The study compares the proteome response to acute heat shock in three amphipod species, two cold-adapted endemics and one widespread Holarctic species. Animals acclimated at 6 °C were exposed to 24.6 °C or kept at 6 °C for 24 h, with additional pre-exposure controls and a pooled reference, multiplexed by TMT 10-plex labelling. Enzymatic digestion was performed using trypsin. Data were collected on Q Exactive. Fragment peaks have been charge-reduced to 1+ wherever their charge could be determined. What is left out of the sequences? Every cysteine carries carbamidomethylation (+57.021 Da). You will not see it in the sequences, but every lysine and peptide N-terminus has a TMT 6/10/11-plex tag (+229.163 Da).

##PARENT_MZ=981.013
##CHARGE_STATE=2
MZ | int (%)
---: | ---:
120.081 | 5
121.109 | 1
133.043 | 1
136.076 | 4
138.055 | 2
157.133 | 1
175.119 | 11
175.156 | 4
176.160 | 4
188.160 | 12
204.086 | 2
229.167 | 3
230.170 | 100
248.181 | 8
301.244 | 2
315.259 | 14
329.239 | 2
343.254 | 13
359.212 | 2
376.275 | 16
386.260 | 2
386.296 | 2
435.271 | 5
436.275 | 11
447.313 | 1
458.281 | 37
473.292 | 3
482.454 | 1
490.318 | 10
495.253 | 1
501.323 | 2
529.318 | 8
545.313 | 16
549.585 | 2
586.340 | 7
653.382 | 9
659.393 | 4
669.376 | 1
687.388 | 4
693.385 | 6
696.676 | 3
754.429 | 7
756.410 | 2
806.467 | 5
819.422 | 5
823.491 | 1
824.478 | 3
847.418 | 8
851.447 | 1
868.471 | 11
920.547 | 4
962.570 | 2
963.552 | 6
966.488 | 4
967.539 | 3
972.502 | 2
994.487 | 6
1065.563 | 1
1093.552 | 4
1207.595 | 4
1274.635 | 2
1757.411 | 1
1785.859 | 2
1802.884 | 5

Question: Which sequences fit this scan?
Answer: LDAGTCFVNTYNK [confident, 99%]

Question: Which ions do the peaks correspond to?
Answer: y1 376.28, y2 490.32, y3 653.38, y4 754.43, y5 868.47, y6 967.54, y8 1274.64, b1 343.25, b2 458.28, b3 529.32, b4 586.34, b5 687.39, b6 847.42, b7 994.49, b8 1093.55, b9 1207.60, y2-NH3 473.29, y5-NH3 851.45, b5-H2O 669.38, a1 315.26, a3 501.32, a5 659.39, a6 819.42, a7 966.49, a8 1065.56, parent-NH3^2+ 972.50, imm. F 120.08, imm. C(cam) 133.04, imm. Y 136.08, cleaved tag 230.17

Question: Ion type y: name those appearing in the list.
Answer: y1, y2, y3, y4, y5, y6 and y8.

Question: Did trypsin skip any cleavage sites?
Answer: None present.

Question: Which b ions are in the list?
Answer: b1, b2, b3, b4, b5, b6, b7, b8 and b9.

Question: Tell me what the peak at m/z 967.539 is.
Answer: It is y6 at m/z 967.539: the last 6 residues (VNTYNK), charge 1+.